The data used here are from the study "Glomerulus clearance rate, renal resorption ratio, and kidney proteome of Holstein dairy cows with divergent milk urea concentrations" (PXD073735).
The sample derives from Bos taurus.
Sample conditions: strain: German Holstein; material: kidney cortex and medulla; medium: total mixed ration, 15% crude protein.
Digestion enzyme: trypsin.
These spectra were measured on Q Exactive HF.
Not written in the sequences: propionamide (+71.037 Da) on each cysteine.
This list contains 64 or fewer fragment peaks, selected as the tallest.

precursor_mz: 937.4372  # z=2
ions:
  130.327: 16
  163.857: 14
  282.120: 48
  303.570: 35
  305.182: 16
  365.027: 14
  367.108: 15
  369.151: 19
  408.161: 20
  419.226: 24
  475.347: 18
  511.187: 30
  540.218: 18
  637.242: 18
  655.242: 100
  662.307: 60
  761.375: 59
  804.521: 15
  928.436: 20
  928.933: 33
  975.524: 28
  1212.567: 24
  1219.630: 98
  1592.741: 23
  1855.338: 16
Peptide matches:
  SGHSGNDPFTIVNENTGK - 99%
Chemical formula: C78H120N24O30
Calculated mass: 1872.8602 Da
Precursor mass error: -0.2 ppm
Explained intensity: 76%
Bond coverage: 9 of 17
Observed mass: 1872.860 Da
Peptide ends: one end was not made by the enzyme
Interpreted peaks: 305.18 (y3+); 419.23 (y4+); 662.31 (y6+); 761.38 (y7+); 975.52 (y9+); 1219.63 (y11+); 1592.74 (y15+); 282.12 (b3+); 369.15 (b4+); 540.22 (b6+); 655.24 (b7+); 1212.57 (b12+); 408.16 (b5-H2O+); 928.44 (precursor-H2O++); 928.93 (precursor-NH3++)